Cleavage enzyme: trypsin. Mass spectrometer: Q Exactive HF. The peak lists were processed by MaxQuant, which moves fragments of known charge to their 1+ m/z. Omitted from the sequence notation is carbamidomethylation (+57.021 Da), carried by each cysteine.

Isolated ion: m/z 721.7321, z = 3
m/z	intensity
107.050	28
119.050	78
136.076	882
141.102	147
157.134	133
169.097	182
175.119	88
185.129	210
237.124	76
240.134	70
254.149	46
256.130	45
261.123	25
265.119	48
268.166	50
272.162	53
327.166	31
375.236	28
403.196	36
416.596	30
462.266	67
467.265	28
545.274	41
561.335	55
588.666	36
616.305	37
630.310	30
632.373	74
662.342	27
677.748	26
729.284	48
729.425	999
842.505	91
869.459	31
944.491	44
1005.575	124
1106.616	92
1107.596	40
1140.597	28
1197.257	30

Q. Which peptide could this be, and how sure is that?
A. LASPAAYAAAGLTYLPAVSSLR
Probability: 0.99

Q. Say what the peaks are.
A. y(7) at 729.425, immonium Y at 136.076, b(2) at 185.129, int(PA) at 169.097, int(PA-CO) at 141.102, a(2) at 157.134, y(9) at 1005.575, y(10) at 1106.616, y(8) at 842.505, y(1) at 175.119, int(TY-CO) at 237.124, y(6) at 632.373, int(PAA) at 240.134, y(4) at 462.266, y(5) at 561.335, b(3) at 272.162, int(PAV) at 268.166, int(TY) at 265.119, b(3)-H2O at 254.149, int(ASP) at 256.130, b(11) at 944.491, int(PAAYAA) at 545.274, int(PAAY) at 403.196, int(ASPA) at 327.166, b(10)-H2O at 869.459, b(13)-H2O at 1140.597, y(3) at 375.236

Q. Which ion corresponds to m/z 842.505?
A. Assignment for m/z 842.505: y(8), i.e. the last 8 residues (LPAVSSLR), charge 1+.